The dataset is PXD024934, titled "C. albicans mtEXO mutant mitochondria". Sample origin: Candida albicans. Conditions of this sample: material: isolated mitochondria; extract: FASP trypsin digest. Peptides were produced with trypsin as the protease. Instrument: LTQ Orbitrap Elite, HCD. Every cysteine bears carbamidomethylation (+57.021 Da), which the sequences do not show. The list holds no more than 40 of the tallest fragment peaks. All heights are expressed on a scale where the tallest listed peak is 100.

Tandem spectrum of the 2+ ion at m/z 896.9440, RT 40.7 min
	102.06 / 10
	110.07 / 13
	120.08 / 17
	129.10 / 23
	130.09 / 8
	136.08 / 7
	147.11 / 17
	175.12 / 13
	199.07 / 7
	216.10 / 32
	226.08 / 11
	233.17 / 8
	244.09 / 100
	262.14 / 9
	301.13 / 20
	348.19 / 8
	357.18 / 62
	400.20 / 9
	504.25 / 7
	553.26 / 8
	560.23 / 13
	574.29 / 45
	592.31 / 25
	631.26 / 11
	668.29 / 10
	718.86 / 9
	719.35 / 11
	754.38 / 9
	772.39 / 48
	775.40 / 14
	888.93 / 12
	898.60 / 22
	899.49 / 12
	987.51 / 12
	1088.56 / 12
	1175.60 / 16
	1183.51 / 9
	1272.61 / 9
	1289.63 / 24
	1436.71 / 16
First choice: NELFNSTSKPTPTNDK [very strong]
Chemical formula: C76H121N21O29
Cleavages seen: 10 of 15
Protein: Phosphatidate cytidylyltransferase (CDS1, A0A1D8PNV9)
Protein's organism: Candida albicans
Observed mass: 1791.873 Da
Explained peaks: 102.06 = immonium E | 120.08 = immonium F | 129.10 = y1-H2O | 130.09 = y1-NH3 | 147.11 = y1 | 216.10 = a2 | 226.08 = b2-H2O | 244.09 = b2 | 262.14 = y2 | 357.18 = b3 | 504.25 = b4 | 574.29 = y5 | 718.86 = y13^2 | 719.35 = y13^2 isotope | 754.38 = y7-H2O | 772.39 = y7 | 775.40 = y14^2 | 987.51 = y9 | 1088.56 = y10 | 1175.60 = y11 | 1272.61 = y12-NH3 | 1289.63 = y12 | 1436.71 = y13